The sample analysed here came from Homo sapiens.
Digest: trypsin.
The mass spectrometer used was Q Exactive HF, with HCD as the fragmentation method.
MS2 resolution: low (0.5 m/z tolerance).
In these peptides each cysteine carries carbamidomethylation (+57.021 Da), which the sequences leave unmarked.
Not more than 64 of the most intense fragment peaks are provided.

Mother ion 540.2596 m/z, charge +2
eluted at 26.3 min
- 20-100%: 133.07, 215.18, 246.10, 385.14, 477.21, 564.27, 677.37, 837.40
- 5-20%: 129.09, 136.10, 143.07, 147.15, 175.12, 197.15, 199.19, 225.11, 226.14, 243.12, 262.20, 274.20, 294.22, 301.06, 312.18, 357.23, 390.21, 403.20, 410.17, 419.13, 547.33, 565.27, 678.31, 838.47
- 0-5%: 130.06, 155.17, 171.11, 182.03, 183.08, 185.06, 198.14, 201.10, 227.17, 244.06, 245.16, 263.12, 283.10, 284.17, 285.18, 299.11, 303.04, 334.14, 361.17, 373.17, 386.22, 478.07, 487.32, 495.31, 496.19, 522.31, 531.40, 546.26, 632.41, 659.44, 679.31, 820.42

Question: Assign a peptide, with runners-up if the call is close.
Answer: ELCLSSQSR (almost certain, 99%)

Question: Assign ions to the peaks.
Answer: y5+ at 564.27; y7+ at 837.40; y6+ at 677.37; a2+ at 215.18; b3-H2O+ at 385.14; y4+ at 477.21; y6+ 13C at 678.31; y1+ at 175.12; b2-H2O+ at 225.11; y5+ 13C at 565.27; y7+ 13C at 838.47; y3+ at 390.21; b3+ at 403.20; y2+ at 262.20; y5-NH3+ at 547.33; b2+ at 243.12; b3-H2O+ 13C at 386.22; y4+ 13C at 478.07; y3-NH3+ at 373.17; y7-NH3+ at 820.42; y6-H2O+ at 659.44; y5-H2O+ at 546.26

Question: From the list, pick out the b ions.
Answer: b2 and b3.

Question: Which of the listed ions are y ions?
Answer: y1, y2, y3, y4, y5, y6 and y7.